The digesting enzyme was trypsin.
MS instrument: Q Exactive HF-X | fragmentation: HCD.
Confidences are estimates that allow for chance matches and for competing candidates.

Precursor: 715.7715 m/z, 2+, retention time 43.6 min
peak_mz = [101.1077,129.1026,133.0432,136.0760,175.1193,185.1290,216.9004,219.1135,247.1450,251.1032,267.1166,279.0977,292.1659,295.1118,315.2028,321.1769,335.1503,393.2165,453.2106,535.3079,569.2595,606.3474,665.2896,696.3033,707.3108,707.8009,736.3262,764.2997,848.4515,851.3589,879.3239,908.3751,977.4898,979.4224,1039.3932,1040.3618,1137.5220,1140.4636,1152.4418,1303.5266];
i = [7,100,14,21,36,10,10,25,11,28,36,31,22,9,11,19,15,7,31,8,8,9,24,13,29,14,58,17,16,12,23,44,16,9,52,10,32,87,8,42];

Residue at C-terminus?
R, arginine.

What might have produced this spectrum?
DYLC[Carbamidomethyl]DGQEDC[Carbamidomethyl]R - 99%

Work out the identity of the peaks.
[(175.1193, "y(1)"), (335.1503, "y(2)"), (764.2997, "y(6)"), (879.3239, "y(7)"), (1152.4418, "y(9)"), (279.0977, "b(2)"), (251.1032, "a(2)"), (133.0432, "immonium C(cam)"), (136.0760, "immonium Y")]
Looks chimeric with: YMC[Carbamidomethyl]ENQATISSK (2+, m/z 716.32): b(2) 295.1118, y(3) 321.1769, y(5) 535.3079, y(6) 606.3474, y(8) 848.4515, y(9) 977.4898, y(10) 1137.5220